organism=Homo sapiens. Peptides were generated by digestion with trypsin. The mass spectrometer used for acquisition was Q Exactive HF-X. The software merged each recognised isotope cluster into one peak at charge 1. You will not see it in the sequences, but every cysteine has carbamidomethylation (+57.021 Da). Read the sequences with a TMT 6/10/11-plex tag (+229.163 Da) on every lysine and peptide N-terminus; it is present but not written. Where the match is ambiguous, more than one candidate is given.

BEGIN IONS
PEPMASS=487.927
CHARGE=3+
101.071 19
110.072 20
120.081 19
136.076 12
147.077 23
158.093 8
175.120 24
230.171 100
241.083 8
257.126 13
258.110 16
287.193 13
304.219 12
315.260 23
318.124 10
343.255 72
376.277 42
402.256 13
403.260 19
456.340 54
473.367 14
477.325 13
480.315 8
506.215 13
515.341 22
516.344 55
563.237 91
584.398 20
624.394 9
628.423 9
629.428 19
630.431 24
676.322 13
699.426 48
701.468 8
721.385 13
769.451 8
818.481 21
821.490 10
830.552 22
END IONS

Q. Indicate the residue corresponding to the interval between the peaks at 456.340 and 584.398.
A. The gap equals 128.058 and corresponds to glutamine (Q), which has a residue mass of 128.059.

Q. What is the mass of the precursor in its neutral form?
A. 1460.759 Da; that is (m/z − 1.00728) times 3.

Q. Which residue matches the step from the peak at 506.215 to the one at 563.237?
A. The peaks are 57.022 apart, matching glycine (G) with residue mass 57.021.

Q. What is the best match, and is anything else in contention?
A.
1. ILQDSLGGNCR	99%

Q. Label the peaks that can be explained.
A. cleaved tag at 230.171; y5 at 563.237; b1 at 343.255; b2 at 456.340; b4 at 699.426; y1 at 175.120; a1 at 315.260; b3 at 584.398; imm Q at 101.071; y6 at 676.322; y4 at 506.215; y2-NH3 at 318.124; y1-NH3 at 158.093

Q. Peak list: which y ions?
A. y1, y4, y5 and y6.

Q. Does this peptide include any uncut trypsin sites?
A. Zero missed sites.

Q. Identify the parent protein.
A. Kinesin-1 heavy chain (KIF5B, P33176), residues 285 to 295 (other genes whose proteins hold it: 2).